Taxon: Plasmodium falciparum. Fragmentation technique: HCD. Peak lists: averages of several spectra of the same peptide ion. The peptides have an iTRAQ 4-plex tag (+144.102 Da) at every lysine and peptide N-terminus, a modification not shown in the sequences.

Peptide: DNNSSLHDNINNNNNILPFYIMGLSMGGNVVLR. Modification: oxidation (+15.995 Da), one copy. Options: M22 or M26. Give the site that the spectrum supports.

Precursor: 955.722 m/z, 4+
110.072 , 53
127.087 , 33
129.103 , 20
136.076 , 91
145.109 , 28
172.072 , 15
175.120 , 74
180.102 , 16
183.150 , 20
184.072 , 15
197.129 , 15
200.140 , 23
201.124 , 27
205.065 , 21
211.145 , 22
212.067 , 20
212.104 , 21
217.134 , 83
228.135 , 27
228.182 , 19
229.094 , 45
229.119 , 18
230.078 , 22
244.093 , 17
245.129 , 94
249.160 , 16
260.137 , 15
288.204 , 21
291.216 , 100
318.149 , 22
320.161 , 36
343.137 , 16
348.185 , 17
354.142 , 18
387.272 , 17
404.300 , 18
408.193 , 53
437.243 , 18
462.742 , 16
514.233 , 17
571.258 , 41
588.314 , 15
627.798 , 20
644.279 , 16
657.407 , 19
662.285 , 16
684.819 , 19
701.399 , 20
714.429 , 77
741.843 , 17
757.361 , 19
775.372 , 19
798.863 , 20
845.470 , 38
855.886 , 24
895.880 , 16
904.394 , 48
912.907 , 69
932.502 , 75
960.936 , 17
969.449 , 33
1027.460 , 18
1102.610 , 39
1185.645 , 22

Agreement with y8 at 845.470, y9 at 932.502 and y11 at 1102.610 is found for M22 but not for M26. The modification is located at M22, i.e. DNNSSLHDNINNNNNILPFYIM[Oxidation]GLSMGGNVVLR.

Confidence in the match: 99%
Fragment matches: Imm-H (110.07), Imm-Y (136.08), intact tag (145.11), internal GN (172.07), y1 (175.12), internal LP-CO (183.15), internal NI-CO (200.14), internal SL (201.12), internal M[Oxidation]G (205.07), internal LP (211.15), internal PF-CO (217.13), internal NI (228.14), internal NN (229.09), internal DN (230.08), internal PF (245.13), b1 (260.14), y2 (288.20), internal IM[Oxidation]G (318.15), internal NNN (343.14), y3 (387.27), internal PFY (408.19), b8²⁺ (514.23), b9²⁺ (571.26), b10²⁺ (627.80), b5-H2O (644.28), y6 (657.41), b5 (662.29), b11²⁺ (684.82), y7 (714.43), b12²⁺ (741.84), b6-H2O (757.36), b6 (775.37), b13²⁺ (798.86), y8 (845.47), b14²⁺ (855.89), b15-NH3²⁺ (904.39), b15²⁺ (912.91), y9 (932.50), b16-NH3²⁺ (960.94), b16²⁺ (969.45), b8 (1027.46), y11 (1102.61), y12-CH4SO (1185.65)